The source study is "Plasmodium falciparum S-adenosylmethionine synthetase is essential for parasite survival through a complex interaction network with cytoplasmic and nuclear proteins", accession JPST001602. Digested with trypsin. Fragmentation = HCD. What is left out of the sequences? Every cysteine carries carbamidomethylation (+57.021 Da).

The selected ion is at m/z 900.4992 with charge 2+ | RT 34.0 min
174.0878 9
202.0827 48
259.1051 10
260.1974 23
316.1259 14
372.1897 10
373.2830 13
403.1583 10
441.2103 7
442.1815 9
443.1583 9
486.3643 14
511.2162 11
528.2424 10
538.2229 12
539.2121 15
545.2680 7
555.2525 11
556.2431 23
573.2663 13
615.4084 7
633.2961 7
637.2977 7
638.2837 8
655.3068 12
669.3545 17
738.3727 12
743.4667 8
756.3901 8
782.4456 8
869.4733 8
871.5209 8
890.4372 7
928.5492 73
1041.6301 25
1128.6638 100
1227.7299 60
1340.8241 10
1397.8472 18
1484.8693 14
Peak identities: 174.0878: a2, 202.0827: b2, 259.1051: internal-NSG, 260.1974: y2, 316.1259: b3, 372.1897: internal-NSGL, 373.2830: y3, 403.1583: b4, 486.3643: y4, 545.2680: a6, 555.2525: b6-H2O, 556.2431: b6-NH3, 573.2663: b6, 615.4084: y5, 655.3068: b7-NH3, 743.4667: y6, 871.5209: y7, 928.5492: y8, 1041.6301: y9, 1128.6638: y10, 1227.7299: y11, 1340.8241: y12, 1397.8472: y13, 1484.8693: y14
Assignment: NSNSGLVSIGQQELILK [0.99]
Modifications: none
Elemental formula: C77H134N22O27
Mass error: +2.8 ppm
Bond coverage: 14 of 16
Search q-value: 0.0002